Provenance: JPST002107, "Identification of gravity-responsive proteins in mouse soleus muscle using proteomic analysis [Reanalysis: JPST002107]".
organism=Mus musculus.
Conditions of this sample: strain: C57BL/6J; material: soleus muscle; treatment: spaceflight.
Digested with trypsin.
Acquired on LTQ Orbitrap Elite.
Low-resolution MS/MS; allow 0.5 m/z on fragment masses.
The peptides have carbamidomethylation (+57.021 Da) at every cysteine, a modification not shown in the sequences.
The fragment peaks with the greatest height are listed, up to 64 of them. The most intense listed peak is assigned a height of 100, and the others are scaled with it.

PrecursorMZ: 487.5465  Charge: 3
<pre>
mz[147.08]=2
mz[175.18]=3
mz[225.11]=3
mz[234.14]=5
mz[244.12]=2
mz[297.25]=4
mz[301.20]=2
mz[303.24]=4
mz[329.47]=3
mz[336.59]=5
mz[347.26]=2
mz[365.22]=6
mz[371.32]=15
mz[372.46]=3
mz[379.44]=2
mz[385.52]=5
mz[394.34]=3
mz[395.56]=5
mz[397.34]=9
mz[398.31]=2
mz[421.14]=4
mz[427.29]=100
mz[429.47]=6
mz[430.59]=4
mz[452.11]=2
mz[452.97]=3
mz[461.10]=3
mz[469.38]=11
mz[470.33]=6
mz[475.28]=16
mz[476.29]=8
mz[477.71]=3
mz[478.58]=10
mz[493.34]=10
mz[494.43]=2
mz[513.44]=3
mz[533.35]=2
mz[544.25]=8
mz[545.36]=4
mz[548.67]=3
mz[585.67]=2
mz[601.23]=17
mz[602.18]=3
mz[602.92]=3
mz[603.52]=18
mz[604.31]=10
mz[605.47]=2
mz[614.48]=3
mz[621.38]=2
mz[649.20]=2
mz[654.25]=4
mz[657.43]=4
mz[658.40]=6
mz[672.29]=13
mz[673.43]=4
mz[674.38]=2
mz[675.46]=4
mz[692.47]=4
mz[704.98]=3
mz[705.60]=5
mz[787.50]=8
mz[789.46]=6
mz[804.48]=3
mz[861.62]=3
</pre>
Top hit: HSGDFGAD(-h2o)AQGAMSK
Chance of being right: 75%
Measured neutral mass: 1459.618 Da
Explained peaks:
  601.23 b6+
  475.28 y5-H2O+
  672.29 b7+
  493.34 y5+
  397.34 b4+
  544.25 b5+
  789.46 y8+
  365.22 y3+
  234.14 y2+
  673.43 b7+ iso1
  602.18 b6+ iso1
  225.11 b2+
  398.31 b4+ iso1
  621.38 y6+
  147.08 y1+
  494.43 y5+ iso1